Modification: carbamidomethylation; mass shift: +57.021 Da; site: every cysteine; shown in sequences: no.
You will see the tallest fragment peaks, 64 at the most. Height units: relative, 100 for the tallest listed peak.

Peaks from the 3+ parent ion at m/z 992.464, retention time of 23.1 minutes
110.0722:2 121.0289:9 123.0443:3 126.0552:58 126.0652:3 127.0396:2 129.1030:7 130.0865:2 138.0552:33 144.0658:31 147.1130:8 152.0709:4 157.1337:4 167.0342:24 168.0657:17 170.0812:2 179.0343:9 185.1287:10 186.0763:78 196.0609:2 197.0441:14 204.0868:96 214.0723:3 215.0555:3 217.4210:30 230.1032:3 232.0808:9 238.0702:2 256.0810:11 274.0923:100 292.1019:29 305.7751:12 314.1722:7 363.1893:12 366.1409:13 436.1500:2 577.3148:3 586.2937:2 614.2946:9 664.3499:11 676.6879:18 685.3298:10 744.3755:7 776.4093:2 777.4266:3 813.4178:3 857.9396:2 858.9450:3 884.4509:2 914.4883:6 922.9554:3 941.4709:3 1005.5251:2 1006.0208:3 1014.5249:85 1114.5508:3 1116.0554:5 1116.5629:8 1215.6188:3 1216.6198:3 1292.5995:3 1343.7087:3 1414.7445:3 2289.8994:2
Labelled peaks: 147.1130 [y1+ +K] | 363.1893 [y3+ +SE] | 577.3148 [y5+ +TL] | 664.3499 [y6+ +S] | 777.4266 [y7+ +L] | 914.4883 [y8+ +H] | 1215.6188 [y11+ +ATE] | 1343.7087 [y12+ +K] | 1414.7445 [y13+ +A] | 776.4093 [y14++ +H] | 857.9396 [y15++ +Y] | 185.1287 [b2+ +LA] | 314.1722 [b3+ +E] | 614.2946 [b5+ +YH] | 685.3298 [b6+ +A] | 813.4178 [b7+ +K] | 884.4509 [b8+ +A] | 1114.5508 [b10+ +TE] | 941.4709 [b17++] | 129.1030 [y1-H2O+] | 130.0865 [y1-NH3+] | 157.1337 [a2+] | 586.2937 [a5+] | 138.0552 [HexNAc fragment] | 144.0658 [HexNAc fragment] | 168.0657 [HexNAc-2H2O] | 186.0763 [HexNAc-H2O] | 204.0868 [HexNAc] | 274.0923 [NeuAc-H2O] | 292.1019 [NeuAc] | 366.1409 [HexHexNAc] | 676.6879 [Y0+++] | 744.3755 [Y1+++] | 1014.5249 [Y0++] | 1116.0554 [Y1++] | 110.0722 [immonium H] | 1116.5629 [Y1++ M+1] | 1216.6198 [y11+ M+1]
Potential peptides:
- LAEYHAKATEHLSTLSEK plus O-linked sugar of composition HexNAc1Hex1NeuAc2 (+947.323 Da), site not determined [0.90]
Observed mass: 2974.370 Da

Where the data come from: Sample from Homo sapiens. The sample: material: HDL from plasma; clinical group: hemodialysis, non-diabetic. enzyme=trypsin. Acquired on Q Exactive.